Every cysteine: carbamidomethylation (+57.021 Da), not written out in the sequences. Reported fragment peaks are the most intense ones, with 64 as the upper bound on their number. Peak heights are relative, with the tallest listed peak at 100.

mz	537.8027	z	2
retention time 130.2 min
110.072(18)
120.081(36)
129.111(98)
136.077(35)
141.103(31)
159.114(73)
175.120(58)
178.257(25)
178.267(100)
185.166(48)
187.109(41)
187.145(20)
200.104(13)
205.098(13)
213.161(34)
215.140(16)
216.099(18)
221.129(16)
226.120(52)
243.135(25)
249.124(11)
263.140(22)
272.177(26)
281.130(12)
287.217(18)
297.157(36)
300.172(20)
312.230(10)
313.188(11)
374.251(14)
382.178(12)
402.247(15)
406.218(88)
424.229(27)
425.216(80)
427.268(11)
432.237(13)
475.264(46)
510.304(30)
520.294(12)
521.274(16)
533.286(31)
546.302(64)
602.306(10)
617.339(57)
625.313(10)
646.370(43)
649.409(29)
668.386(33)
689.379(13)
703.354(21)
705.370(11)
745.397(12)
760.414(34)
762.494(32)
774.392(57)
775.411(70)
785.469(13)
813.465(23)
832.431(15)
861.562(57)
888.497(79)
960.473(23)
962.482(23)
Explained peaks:
175.120: y1
432.237: y3
533.286: y4
646.370: y5
775.411: y6
888.497: y7
187.109: b2
159.114: a2
Putative peptide: SVLELTWAR, 0.99
Formula: C49H79N13O14; Share of listed intensity explained: 20%; Backbone bonds with an ion: 6 of 8; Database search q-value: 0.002; Protein: Succinyl-diaminopimelate desuccinylase protein (dapE1, Q2KDW3); Species: Rhizobium etli; Measured neutral mass: 1073.591 Da

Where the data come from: Organism(s): Rhizobium etli CFN 42. Sample details: strain: CFN42; material: bacteroids from root nodules; setting: symbiosis with Phaseolus vulgaris; time: 18 days post-inoculation. The digestion used trypsin. Mass spectrometer: LTQ. Fragmentation method: HCD.